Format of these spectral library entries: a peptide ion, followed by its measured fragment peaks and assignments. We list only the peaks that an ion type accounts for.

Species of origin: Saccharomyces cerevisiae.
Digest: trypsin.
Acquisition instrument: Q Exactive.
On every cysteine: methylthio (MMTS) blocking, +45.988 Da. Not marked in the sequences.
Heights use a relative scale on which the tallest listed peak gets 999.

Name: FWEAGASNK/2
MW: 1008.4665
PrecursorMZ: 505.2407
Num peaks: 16
84.044 288 imm E-H2O
84.081 380 imm K-NH3
102.055 165 imm E
120.080 999 imm F
129.102 549 y(1)-H2O
130.086 204 y(1)-NH3
147.112 391 y(1)
159.091 170 imm W
261.155 183 y(2)
306.158 487 a(2)
334.153 307 b(2)
348.185 81 y(3)
476.244 205 y(5)
547.283 330 y(6)
658.314 226 y(7)-H2O
676.323 578 y(7)
Probability: 99%

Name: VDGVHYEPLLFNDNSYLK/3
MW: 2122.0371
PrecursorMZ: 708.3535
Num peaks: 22
147.112 268 y(1)
260.197 133 y(2)
262.118 86 internal FN
430.172 83 internal HYE
449.211 86 b(8)²⁺
480.256 79 a(5)
508.251 105 b(5)
510.286 88 y(4)
624.331 131 y(5)
739.363 338 y(6)
800.353 999 b(7)
836.370 100 y(7)-NH3
853.406 801 y(7)
868.416 111 y(14)-NH3²⁺
897.400 125 b(8)
982.498 147 a(9)
983.462 261 y(8)-NH3
1000.470 823 y(8)
1010.489 846 b(9)
1012.507 121 y(17)²⁺
1113.547 97 y(9)
1123.571 280 b(10)
Probability: 99%

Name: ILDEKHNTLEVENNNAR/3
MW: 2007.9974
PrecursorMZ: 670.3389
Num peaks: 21
175.118 259 y(1)
199.180 999 a(2)
215.139 67 internal TL
227.174 299 b(2)
342.200 87 b(3)
474.240 81 y(4)
476.248 74 b(8)²⁺
588.284 657 y(5)
697.332 74 y(12)-NH3²⁺
717.326 836 y(6)
816.392 776 y(7)
883.420 103 y(15)-NH3²⁺
927.421 109 y(8)-H2O
945.439 784 y(8)
948.470 361 y(16)²⁺
951.490 85 b(8)
1058.522 280 y(9)
1064.573 77 b(9)
1159.577 103 y(10)
1193.612 110 b(10)
1273.607 126 y(11)
Probability: 99%

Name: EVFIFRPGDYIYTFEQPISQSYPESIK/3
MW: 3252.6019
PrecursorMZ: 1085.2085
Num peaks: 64
227.102 36 internal PE
229.118 115 b(2)
240.097 68 internal EQ-H2O
249.123 149 internal TF
258.108 52 internal EQ
270.107 29 internal PGD
277.118 137 internal FE
298.176 55 internal PIS
314.134 58 internal PES
347.228 103 y(3)
358.174 19 b(3)-H2O
376.186 90 b(3)
378.165 56 internal TFE
405.175 89 internal FEQ
408.224 17 internal FIF
426.232 41 internal QPIS
427.218 40 internal PESI
433.171 41 internal PGDY
471.261 27 b(4)-H2O
489.269 35 b(4)
506.223 31 internal TFEQ
513.264 30 internal PISQS
541.224 18 internal YTFE
546.258 37 internal PGDYI
555.310 41 y(5)-H2O
573.324 698 y(5)
604.297 33 b(10)-NH3²⁺
612.803 36 b(10)²⁺
624.825 116 y(11)²⁺
676.328 37 internal PISQSY
679.847 63 y(12)-H2O²⁺
736.387 148 y(6)
774.426 30 b(6)-H2O
792.442 210 b(6)
801.401 36 b(13)²⁺
823.418 199 y(7)
934.453 47 y(8)-NH3
951.477 91 y(8)
1038.509 428 y(9)
1043.527 33 b(9)-H2O
1061.540 184 b(9)
1151.592 114 y(10)
1206.600 60 b(10)-H2O
1207.586 35 b(10)-NH3
1224.604 164 b(10)
1230.631 39 y(11)-H2O
1231.627 50 y(11)-NH3
1248.645 999 y(11)
1309.692 89 a(11)
1319.674 60 b(11)-H2O
1337.685 313 b(11)
1359.674 146 y(12)-NH3
1376.700 88 y(12)
1500.749 217 b(12)
1505.739 99 y(13)
1573.793 37 a(13)
1583.788 101 b(13)-H2O
1601.794 144 b(13)
1652.817 58 y(14)
1753.858 33 y(15)
1849.913 36 a(15)
1877.912 143 b(15)
1977.967 62 a(16)
2005.980 202 b(16)
Probability: 99%

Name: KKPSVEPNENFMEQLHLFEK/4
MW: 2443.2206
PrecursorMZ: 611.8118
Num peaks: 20
257.197 234 b(2)
258.145 170 y(2)-H2O
266.149 186 internal PSV-H2O
284.160 179 internal PSV
341.143 117 internal EPN
413.202 572 internal PSVE
423.223 716 y(3)
513.275 155 y(8)-H2O²⁺
522.285 127 y(8)²⁺
536.305 636 y(4)
540.348 197 b(5)
587.800 208 y(9)²⁺
661.334 196 y(10)²⁺
669.391 999 b(6)
673.367 738 y(5)
786.451 190 y(6)
897.475 187 y(7)-NH3
914.507 133 y(7)
1043.541 749 y(8)
1174.590 605 y(9)
Probability: 99%